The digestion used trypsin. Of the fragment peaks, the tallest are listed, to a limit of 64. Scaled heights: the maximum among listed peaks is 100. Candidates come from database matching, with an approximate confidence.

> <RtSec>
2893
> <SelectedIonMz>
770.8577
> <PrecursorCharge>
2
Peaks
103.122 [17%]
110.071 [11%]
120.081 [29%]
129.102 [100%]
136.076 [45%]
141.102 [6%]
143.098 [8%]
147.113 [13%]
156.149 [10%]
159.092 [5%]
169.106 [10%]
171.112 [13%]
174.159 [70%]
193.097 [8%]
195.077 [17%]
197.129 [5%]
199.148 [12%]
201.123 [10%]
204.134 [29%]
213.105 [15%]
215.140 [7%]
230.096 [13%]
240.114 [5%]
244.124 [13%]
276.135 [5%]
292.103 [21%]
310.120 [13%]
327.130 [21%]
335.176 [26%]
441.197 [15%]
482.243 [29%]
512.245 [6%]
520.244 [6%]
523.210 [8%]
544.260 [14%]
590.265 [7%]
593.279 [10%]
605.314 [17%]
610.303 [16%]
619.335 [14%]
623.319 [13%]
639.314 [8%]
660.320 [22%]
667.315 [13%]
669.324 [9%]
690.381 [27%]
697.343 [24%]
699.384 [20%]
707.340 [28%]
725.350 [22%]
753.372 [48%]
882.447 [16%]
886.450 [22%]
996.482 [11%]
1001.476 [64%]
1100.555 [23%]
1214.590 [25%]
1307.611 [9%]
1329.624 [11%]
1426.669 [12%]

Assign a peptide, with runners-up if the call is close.
NPDNVDLYQFMGK (very high)

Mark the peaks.
120.08 imm. F, 129.10 y1-H2O, 136.08 imm. Y, 147.11 y1, 195.08 b2-NH3, 204.13 y2, 327.13 b3, 335.18 y3, 482.24 y4, 520.24 DLYQ internal, 523.21 b5-NH3, 593.28 y5-NH3, 610.30 y5, 886.45 y7, 1001.48 y8, 1100.56 y9, 1214.59 y10, 1329.62 y11, 1426.67 y12